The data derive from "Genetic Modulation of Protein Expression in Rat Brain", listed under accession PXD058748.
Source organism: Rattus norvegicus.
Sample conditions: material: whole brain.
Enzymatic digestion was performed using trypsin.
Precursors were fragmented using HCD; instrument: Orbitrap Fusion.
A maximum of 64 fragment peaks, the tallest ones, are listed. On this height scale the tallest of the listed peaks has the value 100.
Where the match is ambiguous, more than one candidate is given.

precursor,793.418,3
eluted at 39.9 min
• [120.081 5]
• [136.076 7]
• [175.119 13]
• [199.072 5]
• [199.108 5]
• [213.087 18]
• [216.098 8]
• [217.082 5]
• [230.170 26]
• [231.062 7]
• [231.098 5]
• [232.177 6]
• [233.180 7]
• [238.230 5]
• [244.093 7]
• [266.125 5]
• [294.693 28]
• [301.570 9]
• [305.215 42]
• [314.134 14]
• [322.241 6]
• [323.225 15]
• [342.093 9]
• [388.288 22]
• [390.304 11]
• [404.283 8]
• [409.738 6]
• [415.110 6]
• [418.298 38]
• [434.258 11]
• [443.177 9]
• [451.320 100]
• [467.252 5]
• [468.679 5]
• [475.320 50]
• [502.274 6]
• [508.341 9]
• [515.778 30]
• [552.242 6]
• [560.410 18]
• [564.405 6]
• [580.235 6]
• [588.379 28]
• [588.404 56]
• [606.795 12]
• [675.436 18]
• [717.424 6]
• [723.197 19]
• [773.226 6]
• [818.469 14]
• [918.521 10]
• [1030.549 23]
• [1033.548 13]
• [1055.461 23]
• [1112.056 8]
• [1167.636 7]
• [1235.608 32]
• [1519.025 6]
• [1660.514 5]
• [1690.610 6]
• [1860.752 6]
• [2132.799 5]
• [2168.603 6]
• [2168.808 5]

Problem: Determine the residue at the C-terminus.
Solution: Lysine (K).

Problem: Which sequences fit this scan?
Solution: (+304.21)-LGISQDDSDIPDTEHK(+304.21), probability 99%

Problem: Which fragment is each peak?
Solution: y1 at 451.320, y2 at 588.379, y2^2 at 294.693, y3 at 717.424, y4 at 818.469, y4^2 at 409.738, y5^2 at 467.252, y6 at 1030.549, y6^2 at 515.778, b1 at 418.298, b2 at 475.320, b3 at 588.404, b4 at 675.436, b6 at 918.521, b7 at 1033.548, b9 at 1235.608, a1 at 390.304, a3 at 560.410, int(DT-18) at 199.072, int(PD) at 213.087, int(SQ) at 216.098, int(DT) at 217.082, int(DD) at 231.062, int(TE) at 231.098, int(QD) at 244.093, int(PDT) at 314.134, int(PDTE) at 443.177, int(PDTEH) at 580.235, cleaved tag at 305.215

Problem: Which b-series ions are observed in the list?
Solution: b1, b2, b3, b4, b6, b7 and b9.